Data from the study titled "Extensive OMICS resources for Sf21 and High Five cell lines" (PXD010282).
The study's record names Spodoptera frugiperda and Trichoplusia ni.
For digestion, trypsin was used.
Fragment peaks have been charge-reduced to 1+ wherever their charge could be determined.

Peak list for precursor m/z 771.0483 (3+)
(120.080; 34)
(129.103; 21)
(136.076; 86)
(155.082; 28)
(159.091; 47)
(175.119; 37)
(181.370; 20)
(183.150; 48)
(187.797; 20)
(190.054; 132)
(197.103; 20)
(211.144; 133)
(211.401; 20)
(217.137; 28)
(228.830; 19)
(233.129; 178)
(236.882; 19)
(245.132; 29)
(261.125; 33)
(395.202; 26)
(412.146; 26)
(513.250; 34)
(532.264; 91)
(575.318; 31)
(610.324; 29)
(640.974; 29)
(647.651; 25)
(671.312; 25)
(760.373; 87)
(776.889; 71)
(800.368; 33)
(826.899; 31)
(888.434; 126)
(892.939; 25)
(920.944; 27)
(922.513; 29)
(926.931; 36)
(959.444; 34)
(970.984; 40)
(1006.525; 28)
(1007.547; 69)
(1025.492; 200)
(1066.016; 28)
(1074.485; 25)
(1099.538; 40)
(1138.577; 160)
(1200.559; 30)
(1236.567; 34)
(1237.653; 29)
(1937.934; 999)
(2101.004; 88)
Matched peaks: {"y1": 175.119, "y3": 395.202, "y4": 532.264, "y7": 888.434, "y8": 1025.492, "y8²⁺": 513.250, "y9": 1138.577, "y10": 1237.653, "y14²⁺": 826.899, "y16²⁺": 920.944, "y17": 1937.934, "y18": 2101.004, "y19²⁺": 1099.538, "b2": 211.144, "b7": 760.373, "b10": 1074.485, "y10-H2O²⁺": 610.324, "a2": 183.150, "int(PG)": 155.082, "int(PY-CO)": 233.129, "int(PY)": 261.125, "imm Y": 136.076}
Top hit: IPYPGMTNAEVLHQVEHGYR 0.99
Modified residues: none | Chemical formula: C103H155N29O30S | Calculated mass: 2310.1215 Da | Precursor error: +0.7 ppm | Explained intensity: 72% | Bonds covered: 13 of 19 | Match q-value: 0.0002